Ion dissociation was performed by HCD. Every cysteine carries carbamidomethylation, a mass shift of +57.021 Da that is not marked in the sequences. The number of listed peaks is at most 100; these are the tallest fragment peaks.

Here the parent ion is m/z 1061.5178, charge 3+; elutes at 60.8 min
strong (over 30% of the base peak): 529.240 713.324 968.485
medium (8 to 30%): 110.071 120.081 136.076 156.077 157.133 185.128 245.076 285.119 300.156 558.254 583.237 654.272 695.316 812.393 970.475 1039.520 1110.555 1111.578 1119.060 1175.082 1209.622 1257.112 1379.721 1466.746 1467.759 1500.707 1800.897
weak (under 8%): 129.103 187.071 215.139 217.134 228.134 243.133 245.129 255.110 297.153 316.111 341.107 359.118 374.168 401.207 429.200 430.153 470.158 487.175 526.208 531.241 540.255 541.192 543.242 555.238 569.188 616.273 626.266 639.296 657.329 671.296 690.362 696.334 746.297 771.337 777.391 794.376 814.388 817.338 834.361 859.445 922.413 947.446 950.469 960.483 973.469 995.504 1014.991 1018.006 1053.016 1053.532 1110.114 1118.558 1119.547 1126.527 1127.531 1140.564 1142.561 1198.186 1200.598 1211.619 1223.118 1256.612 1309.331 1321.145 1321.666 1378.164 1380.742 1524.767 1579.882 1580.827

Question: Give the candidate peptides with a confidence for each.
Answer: {"IADENGAYLMADMAHISGLVAAGVVPSPFEH": "99%"}

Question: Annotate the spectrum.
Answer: {"110.071": "imm(H)", "120.081": "imm(F)", "136.076": "imm(Y)", "156.077": "y1", "157.133": "a2", "185.128": "b2", "187.071": "internal AD", "228.134": "internal AGV", "245.076": "internal DE", "245.129": "internal LM", "285.119": "y2", "300.156": "b3", "316.111": "internal ADE", "341.107": "internal DEN-H2O", "359.118": "internal DEN", "374.168": "internal PFE", "429.200": "b4", "430.153": "internal ADEN", "526.208": "b5-NH3", "529.240": "y4", "543.242": "b5", "558.254": "internal PSPFE", "583.237": "b6-NH3", "616.273": "y5", "654.272": "b7-NH3", "671.296": "b7", "690.362": "y14 2+", "695.316": "y6-H2O", "713.324": "y6", "794.376": "y7-H2O", "812.393": "y7", "817.338": "b8-NH3", "834.361": "b8", "922.413": "b18-NH3 2+", "947.446": "b9", "950.469": "y9-H2O", "968.485": "y9", "1039.520": "y10", "1053.016": "y21 2+", "1110.555": "y11", "1118.558": "y22 2+", "1127.531": "b23-H2O 2+", "1175.082": "y23 2+", "1209.622": "y12", "1256.612": "y24 2+", "1379.721": "y14", "1466.746": "y15", "1467.759": "y15 isotope"}

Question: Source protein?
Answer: Serine hydroxymethyltransferase, cytosolic (SHMT1, P34896), residues 217 to 247.

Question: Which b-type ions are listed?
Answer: b2, b3, b4, b5, b7, b8 and b9.